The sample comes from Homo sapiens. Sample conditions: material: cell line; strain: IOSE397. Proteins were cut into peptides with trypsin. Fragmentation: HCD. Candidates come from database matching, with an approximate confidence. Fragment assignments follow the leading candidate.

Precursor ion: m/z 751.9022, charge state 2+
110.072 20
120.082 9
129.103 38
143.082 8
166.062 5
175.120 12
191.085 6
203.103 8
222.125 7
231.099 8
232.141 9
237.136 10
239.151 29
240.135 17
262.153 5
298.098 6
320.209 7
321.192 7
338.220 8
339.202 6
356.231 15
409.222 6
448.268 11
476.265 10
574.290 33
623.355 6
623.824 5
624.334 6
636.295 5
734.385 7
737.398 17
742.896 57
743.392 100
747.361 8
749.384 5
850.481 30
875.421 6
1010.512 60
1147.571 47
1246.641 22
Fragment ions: 743.392 prec-NH3 2+; 1010.512 y_8; 742.896 prec-H2O 2+; 1147.571 y_9; 574.290 y_9 2+; 850.481 y_7; 239.151 b_2-H2O; 1246.641 y_10; 110.072 immonium H; 737.398 y_6; 240.135 b_2-NH3; 356.231 b_3; 175.120 y_1; 476.265 b_4-NH3; 237.136 VH internal; 120.082 immonium F; 338.220 b_3-H2O; 409.222 y_3; 298.098 HC(cam) internal; 623.355 y_5; 339.202 b_3-NH3; 262.153 y_2; 623.824 y_10 2+; 749.384 b_6-NH3; 636.295 b_5-NH3
Best match: QKVHC(cam)LNTLFSR [0.99]
PTMs: carbamidomethylation on C5; Calculated monoisotopic mass: 1501.7824 Da; Precursor mass error: +5.0 ppm; Matched intensity: 79%; Bond coverage: 9 of 11; Protein: Probable ATP-dependent RNA helicase DDX6 (DDX6, P26196); Taxon: Homo sapiens; Order taken from the database: Q1-K2, T8-L9